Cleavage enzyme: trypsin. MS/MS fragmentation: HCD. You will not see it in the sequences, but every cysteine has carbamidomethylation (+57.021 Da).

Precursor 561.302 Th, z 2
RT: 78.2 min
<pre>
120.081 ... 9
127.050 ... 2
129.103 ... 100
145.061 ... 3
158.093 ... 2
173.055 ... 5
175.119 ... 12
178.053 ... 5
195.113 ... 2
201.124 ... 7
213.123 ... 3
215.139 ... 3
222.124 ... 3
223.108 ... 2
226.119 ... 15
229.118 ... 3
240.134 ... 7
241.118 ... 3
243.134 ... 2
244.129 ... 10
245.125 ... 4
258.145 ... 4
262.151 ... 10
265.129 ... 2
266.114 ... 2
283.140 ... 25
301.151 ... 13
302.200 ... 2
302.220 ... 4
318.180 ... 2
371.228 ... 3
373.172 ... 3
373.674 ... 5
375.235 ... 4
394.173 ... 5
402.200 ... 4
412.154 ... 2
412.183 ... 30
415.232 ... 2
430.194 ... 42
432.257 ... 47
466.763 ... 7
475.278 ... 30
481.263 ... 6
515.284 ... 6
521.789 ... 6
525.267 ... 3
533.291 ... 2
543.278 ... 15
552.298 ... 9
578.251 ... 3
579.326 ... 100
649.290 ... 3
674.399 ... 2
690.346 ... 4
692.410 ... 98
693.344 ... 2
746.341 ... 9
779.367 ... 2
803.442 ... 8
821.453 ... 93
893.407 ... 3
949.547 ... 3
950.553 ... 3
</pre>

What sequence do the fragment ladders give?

Taking the precursor at m/z 561.302 with its charge of 2+, we get a neutral mass of 1120.589 Da.

From a start of water plus a proton (19.018), the y ions read from the C-terminal end:
y1 175.119: +156.101 = R
y2 262.151: +87.032 = S
y3 375.235: +113.084 = L/I
y4 432.257: +57.022 = G
y5 579.326: +147.069 = F
y6 692.410: +113.084 = L/I
y7 821.453: +129.043 = E
y8 949.547: +128.094 = K
Interval from the last y ion to the full peptide (MH+): 172.05 = a gap that may be D + G (this step gives no order)

b ladder (N-terminus first), start = proton (1.007):
b2 173.055: +172.048 = a gap that may be D + G (this step gives no order)
b3 301.151: +128.096 = K
b4 430.194: +129.043 = E
b5 543.278: +113.084 = L/I
b6 690.346: +147.068 = F

Together the steps give [gap 172.048]KELFGLSR, with each open stretch written as its mass. L stands for leucine or isoleucine, which have the same mass.

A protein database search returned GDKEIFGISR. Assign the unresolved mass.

Gap 172.048 -> GD (172.048)
Total: 1120.588 Da calculated, 1120.589 Da from the precursor.

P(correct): 99%
Ions assigned:
ion	m/z
y1	175.119
y2	262.151
y3	375.235
y4	432.257
y5	579.326
y6	692.410
y7	821.453
y8	949.547
y8^2+	475.278
b2	173.055
b3	301.151
b4	430.194
b5	543.278
b6	690.346
y1-NH3	158.093
y2-NH3	245.125
y4-NH3	415.232
y6-H2O	674.399
y7-H2O	803.442
y8-NH3^2+	466.763
b3-H2O	283.140
b4-H2O	412.183
b5-H2O	525.267
a2	145.061
a4	402.200
a5	515.284
parent-H2O^2+	552.298
internal IS	201.124
internal EI-CO	215.139
internal KE-H2O	240.134
internal EI	243.134
internal DK	244.129
internal KE	258.145
internal IFG	318.180
internal KEI	371.228
internal DKE	373.172
imm. F	120.081
y8 isotope	950.553